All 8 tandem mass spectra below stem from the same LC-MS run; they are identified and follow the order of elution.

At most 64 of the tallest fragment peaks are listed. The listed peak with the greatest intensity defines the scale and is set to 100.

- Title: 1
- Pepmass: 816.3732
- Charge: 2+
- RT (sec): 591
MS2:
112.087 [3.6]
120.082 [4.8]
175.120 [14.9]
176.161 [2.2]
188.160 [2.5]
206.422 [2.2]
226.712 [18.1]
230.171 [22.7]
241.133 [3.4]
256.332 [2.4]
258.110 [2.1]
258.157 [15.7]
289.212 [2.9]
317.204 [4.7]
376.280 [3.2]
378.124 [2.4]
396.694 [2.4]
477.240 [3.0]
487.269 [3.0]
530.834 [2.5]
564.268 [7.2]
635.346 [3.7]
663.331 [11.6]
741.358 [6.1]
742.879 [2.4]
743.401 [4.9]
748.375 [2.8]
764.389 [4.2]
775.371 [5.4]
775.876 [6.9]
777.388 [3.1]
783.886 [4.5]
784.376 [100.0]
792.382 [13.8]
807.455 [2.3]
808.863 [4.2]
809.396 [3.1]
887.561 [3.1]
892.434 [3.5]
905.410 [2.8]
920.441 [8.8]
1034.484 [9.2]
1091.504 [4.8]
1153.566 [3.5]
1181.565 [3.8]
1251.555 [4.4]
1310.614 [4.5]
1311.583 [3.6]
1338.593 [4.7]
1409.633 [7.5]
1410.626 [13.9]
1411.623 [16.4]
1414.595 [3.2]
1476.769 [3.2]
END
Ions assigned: 175.12 y1 | 317.20 b1 | 477.24 b2 | 564.27 b3 | 663.33 b4 | 792.38 b5 | 920.44 b6 | 1034.48 b7 | 1181.57 b8 | 258.16 y2-CH4SO | 905.41 y7-CH4SO | 1091.50 y9-CH4SO | 1251.56 y10-CH4SO | 289.21 a1 | 635.35 a4 | 764.39 a5 | 892.43 a6 | 1153.57 a8 | 784.38 p-CH4SO(2+) | 112.09 immonium R-NH3 | 120.08 immonium F | 230.17 cleaved tag
Best hit: (+229.16)-SC(+57.02)SVEQNFEM(+15.99)R, 90%
Elemental formula: C63[13C]4H107N18[15N]O24S2
Calculated mass: 1630.7282 Da
Precursor error: +2.2 ppm
Bonds covered: 9 of 10

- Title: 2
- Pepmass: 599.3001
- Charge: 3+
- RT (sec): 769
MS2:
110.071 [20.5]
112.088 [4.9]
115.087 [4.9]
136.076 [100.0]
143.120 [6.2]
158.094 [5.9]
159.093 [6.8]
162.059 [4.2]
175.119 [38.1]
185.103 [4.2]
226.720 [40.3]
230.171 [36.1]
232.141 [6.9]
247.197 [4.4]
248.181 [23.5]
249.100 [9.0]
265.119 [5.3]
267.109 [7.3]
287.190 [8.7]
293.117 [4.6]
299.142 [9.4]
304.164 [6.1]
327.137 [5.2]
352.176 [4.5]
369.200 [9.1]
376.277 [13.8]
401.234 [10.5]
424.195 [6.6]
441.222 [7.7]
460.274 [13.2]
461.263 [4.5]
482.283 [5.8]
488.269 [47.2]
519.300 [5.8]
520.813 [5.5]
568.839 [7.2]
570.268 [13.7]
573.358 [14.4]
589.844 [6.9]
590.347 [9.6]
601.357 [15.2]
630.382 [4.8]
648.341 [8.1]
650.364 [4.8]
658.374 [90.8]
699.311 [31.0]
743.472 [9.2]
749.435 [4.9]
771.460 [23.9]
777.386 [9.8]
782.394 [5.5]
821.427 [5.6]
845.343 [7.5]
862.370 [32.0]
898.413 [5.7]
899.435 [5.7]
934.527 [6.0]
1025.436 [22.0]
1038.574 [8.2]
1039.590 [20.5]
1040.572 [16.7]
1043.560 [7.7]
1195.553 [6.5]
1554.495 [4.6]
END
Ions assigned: 175.12 y1 | 304.16 y2 | 441.22 y3 | 570.27 y4 | 699.31 y5 | 862.37 y6 | 1025.44 y7 | 1195.55 y9 | 287.19 b1 | 401.23 b2 | 488.27 b3 | 601.36 b4 | 658.37 b5 | 771.46 b6 | 934.53 b7 | 158.09 y1-NH3 | 424.20 y3-NH3 | 845.34 y6-NH3 | 460.27 a3 | 573.36 a4 | 630.38 a5 | 743.47 a6 | 249.10 int EH-H2O | 265.12 int YE-CO | 267.11 int EH | 293.12 int YE | 299.14 int YY-CO | 327.14 int YY | 110.07 immonium H | 112.09 immonium R-NH3 | 136.08 immonium Y | 230.17 cleaved tag
Best hit: (+229.16)-GNSIGIYYEEHER, 90%
Elemental formula: C76[13C]4H119N20[15N]O26
Calculated mass: 1794.8740 Da
Precursor error: +2.5 ppm
Bonds covered: 12 of 12

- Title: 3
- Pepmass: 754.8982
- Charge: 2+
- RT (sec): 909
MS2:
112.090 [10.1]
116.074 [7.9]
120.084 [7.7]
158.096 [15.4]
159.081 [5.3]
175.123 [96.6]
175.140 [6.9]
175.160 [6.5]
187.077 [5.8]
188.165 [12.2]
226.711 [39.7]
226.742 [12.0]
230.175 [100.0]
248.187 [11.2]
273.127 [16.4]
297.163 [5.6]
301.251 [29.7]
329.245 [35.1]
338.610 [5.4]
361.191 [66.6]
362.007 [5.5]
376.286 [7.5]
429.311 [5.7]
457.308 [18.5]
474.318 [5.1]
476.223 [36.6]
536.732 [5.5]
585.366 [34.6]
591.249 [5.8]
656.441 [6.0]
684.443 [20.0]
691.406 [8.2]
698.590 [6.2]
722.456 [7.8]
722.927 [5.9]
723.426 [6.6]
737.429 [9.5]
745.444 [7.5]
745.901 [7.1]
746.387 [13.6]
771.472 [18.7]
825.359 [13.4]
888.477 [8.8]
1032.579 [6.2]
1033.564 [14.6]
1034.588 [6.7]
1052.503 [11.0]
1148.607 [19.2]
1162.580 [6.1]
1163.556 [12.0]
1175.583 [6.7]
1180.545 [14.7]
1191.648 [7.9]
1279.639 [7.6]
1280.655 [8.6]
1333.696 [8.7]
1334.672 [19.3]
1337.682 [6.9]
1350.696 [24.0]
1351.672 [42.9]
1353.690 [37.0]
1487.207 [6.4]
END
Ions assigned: 175.12 y1 | 361.19 y3 | 476.22 y4 | 591.25 y5 | 825.36 y7 | 1052.50 y9 | 1180.55 y10 | 329.25 b1 | 457.31 b2 | 585.37 b3 | 684.44 b4 | 771.47 b5 | 1033.56 b7 | 1148.61 b8 | 1334.67 b10 | 158.10 y1-NH3 | 273.13 y2-NH3 | 301.25 a1 | 429.31 a2 | 656.44 a4 | 745.90 p-H2O(2+) | 746.39 p-NH3(2+) | 159.08 int DA-CO | 187.08 int DA | 112.09 immonium R-NH3 | 120.08 immonium F | 230.18 cleaved tag
Best hit: (+229.16)-VQQVSFDDADR, 99%
Elemental formula: C61[13C]4H102N17[15N]O23
Calculated mass: 1507.7470 Da
Precursor error: +23.1 ppm
Bonds covered: 9 of 10

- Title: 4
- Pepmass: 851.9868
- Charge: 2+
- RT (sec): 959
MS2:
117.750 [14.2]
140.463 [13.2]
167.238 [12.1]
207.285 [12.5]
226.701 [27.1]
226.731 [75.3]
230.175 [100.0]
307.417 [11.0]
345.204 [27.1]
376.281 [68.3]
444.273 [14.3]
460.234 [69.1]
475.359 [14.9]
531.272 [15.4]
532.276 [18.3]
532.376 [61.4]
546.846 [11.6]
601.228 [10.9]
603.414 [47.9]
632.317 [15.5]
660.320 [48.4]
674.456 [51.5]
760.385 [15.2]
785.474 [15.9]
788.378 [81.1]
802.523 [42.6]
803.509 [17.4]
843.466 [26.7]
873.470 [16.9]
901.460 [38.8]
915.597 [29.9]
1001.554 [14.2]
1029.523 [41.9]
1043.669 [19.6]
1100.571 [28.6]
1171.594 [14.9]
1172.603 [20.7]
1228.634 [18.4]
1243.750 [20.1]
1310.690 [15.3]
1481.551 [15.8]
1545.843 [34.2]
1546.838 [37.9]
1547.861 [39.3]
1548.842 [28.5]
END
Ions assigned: 376.28 y1 | 475.36 y2 | 532.38 y3 | 603.41 y4 | 674.46 y5 | 802.52 y6 | 915.60 y7 | 1043.67 y8 | 1243.75 y10 | 345.20 b1 | 460.23 b2 | 531.27 b3 | 660.32 b4 | 788.38 b5 | 901.46 b6 | 1029.52 b7 | 1100.57 b8 | 1171.59 b9 | 1228.63 b10 | 785.47 y6-NH3 | 1310.69 b11-NH3 | 632.32 a4 | 760.39 a5 | 873.47 a6 | 843.47 p-NH3(2+) | 230.18 cleaved tag | 1172.60 b9+i
Best hit: (+229.16)-DDAEQLQAAGVK(+229.16), 99%
Elemental formula: C67[13C]8H125N17[15N]2O25
Calculated mass: 1701.9303 Da
Precursor error: +16.9 ppm
Bonds covered: 11 of 11

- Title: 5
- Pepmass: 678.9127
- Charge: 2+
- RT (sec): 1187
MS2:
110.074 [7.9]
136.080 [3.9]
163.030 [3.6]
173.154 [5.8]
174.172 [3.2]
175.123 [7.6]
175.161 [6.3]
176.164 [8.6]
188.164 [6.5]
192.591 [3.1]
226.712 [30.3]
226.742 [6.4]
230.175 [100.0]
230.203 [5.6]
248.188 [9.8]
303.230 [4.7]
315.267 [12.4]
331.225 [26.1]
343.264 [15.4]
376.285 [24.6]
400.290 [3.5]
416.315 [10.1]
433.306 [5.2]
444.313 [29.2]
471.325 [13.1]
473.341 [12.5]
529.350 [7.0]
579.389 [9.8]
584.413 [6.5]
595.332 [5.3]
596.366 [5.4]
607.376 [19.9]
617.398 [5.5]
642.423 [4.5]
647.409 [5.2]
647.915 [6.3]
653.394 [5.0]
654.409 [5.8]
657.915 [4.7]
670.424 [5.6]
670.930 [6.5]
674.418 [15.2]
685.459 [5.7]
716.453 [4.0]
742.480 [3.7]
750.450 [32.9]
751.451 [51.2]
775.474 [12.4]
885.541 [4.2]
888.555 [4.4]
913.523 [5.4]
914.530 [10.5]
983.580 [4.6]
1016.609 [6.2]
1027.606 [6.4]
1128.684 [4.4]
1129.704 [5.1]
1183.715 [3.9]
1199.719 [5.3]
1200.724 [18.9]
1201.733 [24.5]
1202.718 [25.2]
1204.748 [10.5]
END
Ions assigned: 376.29 y1 | 596.37 y3 | 653.39 y4 | 750.45 y5 | 913.52 y6 | 331.23 b1 | 444.31 b2 | 607.38 b3 | 303.23 a1 | 416.32 a2 | 579.39 a3 | 136.08 immonium Y | 230.18 cleaved tag
Best hit: (+229.16)-TLYPGGYK(+229.16), 99%
Elemental formula: C59[13C]8H103N11[15N]2O16
Calculated mass: 1355.7855 Da
Precursor error: +18.7 ppm
Bonds covered: 6 of 7

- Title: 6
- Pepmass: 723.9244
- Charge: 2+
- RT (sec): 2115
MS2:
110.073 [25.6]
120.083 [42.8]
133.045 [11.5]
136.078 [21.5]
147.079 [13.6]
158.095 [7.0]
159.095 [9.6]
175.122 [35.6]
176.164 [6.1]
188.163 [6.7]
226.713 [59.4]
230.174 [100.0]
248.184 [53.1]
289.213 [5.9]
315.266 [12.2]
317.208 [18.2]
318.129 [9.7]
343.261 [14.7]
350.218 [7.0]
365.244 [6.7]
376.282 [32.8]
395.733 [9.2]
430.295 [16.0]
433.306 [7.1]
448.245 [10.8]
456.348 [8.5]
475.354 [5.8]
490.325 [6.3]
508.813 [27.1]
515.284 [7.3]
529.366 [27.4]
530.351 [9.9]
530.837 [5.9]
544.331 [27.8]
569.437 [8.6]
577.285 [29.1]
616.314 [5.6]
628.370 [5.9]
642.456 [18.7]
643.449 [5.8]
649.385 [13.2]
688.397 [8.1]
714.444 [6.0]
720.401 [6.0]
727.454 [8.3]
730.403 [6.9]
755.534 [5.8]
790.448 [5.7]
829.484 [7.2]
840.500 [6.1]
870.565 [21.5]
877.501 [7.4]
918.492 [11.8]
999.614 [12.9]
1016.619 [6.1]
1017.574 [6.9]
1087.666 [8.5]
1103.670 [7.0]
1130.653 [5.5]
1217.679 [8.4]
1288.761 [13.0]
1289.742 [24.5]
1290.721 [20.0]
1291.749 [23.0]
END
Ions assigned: 175.12 y1 | 448.25 y3 | 577.29 y4 | 918.49 y7 | 1017.57 y8 | 1130.65 y9 | 317.21 b1 | 430.30 b2 | 529.37 b3 | 642.46 b4 | 755.53 b5 | 870.57 b6 | 999.61 b7 | 158.10 y1-NH3 | 318.13 y2-NH3 | 289.21 a1 | 133.05 immonium C(cam) | 230.17 cleaved tag | 643.45 b4+i
Best hit: (+229.16)-SLVLIDEIC(+57.02)R, 99%
Elemental formula: C60[13C]4H112N15[15N]O19S
Calculated mass: 1445.8115 Da
Precursor error: +15.7 ppm
Bonds covered: 8 of 9

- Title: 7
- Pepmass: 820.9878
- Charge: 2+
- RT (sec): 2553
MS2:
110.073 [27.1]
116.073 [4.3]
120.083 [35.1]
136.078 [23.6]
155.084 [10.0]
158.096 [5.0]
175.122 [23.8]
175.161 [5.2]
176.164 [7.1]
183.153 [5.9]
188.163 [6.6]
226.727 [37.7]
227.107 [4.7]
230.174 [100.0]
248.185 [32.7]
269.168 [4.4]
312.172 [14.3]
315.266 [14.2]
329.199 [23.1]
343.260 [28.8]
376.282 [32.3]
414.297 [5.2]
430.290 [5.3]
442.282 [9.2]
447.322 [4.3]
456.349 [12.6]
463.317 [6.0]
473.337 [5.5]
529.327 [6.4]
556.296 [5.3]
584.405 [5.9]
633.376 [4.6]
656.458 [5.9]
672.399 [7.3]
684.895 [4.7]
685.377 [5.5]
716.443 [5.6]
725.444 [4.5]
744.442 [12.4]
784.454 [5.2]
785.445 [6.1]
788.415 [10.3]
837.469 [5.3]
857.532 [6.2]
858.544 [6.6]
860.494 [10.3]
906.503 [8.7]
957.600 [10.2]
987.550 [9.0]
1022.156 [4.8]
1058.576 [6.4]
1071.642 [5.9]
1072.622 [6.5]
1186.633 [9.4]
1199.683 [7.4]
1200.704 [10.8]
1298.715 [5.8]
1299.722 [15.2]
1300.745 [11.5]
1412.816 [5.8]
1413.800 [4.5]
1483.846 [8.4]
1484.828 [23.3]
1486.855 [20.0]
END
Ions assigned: 175.12 y1 | 329.20 y3 | 442.28 y4 | 685.38 y6 | 784.45 y7 | 1298.72 y11 | 343.26 b1 | 456.35 b2 | 584.41 b3 | 744.44 b4 | 857.53 b5 | 1199.68 b8 | 158.10 y1-NH3 | 312.17 y3-NH3 | 315.27 a1 | 716.44 a4 | 230.17 cleaved tag | 858.54 b5+i | 1200.70 b8+i
Best hit: (+229.16)-LLQC(+57.02)LVNEIPGR, 99%
Elemental formula: C69[13C]4H126N19[15N]O20S
Calculated mass: 1639.9283 Da
Precursor error: +20.0 ppm
Bonds covered: 9 of 11

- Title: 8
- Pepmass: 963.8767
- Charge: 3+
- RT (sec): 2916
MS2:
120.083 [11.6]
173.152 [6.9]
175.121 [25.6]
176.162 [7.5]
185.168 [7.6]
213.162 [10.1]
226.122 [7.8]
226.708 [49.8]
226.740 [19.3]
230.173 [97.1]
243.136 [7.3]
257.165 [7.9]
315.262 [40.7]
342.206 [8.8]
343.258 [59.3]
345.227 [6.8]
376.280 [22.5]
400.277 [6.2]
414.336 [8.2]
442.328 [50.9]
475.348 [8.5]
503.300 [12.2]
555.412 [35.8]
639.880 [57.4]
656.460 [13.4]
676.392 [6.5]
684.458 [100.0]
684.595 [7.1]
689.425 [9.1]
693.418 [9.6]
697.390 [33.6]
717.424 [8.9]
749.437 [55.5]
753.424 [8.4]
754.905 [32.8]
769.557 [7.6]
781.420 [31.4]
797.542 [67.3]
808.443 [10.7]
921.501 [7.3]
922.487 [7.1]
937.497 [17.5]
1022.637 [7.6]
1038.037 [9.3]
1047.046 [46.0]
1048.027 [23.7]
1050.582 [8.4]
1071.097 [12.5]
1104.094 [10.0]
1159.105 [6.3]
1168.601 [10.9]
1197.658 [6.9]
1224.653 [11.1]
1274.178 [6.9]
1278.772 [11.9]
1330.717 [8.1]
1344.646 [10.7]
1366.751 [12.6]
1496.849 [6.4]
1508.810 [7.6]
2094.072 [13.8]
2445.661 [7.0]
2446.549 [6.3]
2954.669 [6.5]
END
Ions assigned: 175.12 y1 | 345.23 y3 | 503.30 y5 | 749.44 y7 | 921.50 y9 | 1278.77 y10 | 639.88 y10(2+) | 697.39 y11(2+) | 1508.81 y12 | 754.91 y12(2+) | 1047.05 y18(2+) | 1224.65 y21(2+) | 1274.18 y22(2+) | 343.26 b1 | 442.33 b2 | 555.41 b3 | 684.46 b4 | 797.54 b5 | 1496.85 b12 | 1071.10 b16(2+) | 257.17 y2-NH3 | 1038.04 y18-H2O(2+) | 1159.11 y20-H2O(2+) | 315.26 a1 | 414.34 a2 | 656.46 a4 | 769.56 a5 | 185.17 int VL-CO | 213.16 int VL | 226.12 int PAG | 243.14 int LE | 342.21 int VLE | 120.08 immonium F | 230.17 cleaved tag
Best hit: (+229.16)-IVLELPAGMLDDDK(+229.16)GDFVGTAVR, 99%
Elemental formula: C123[13C]8H215N29[15N]2O39S
Calculated mass: 2888.5723 Da
Precursor error: +12.4 ppm
Bonds covered: 13 of 22

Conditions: Organism(s): Arabidopsis thaliana. Recorded for this sample: material: whole seedlings. The sample was digested using trypsin. The fragmentation method was HCD, and the measurements were made on Q Exactive.